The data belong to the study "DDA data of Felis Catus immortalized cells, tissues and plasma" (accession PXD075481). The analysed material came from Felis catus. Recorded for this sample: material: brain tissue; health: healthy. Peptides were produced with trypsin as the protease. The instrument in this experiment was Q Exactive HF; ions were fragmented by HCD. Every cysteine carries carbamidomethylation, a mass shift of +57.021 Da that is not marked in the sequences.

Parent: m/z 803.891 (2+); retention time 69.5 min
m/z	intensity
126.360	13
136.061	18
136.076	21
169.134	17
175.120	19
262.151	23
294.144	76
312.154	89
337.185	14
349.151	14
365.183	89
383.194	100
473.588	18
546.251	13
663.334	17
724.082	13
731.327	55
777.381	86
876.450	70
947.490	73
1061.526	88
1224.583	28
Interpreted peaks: imm(Y) (136.076), y1 (175.120), y2 (262.151), b3-H2O (294.144), b3 (312.154), AYN internal (349.151), b4-H2O (365.183), b4 (383.194), b5 (546.251), y6 (663.334), b7 (731.327), y7 (777.381), y8 (876.450), y9 (947.490), y10 (1061.526), y11 (1224.583)
Sequences that fit:
* (pyro)-QVTAYNAVNNSTVSR (confident, 99%)
Elemental formula: C67H107N21O25; Monoisotopic mass: 1605.7747 Da; Share of listed intensity explained: 90%; Taxon: Felis catus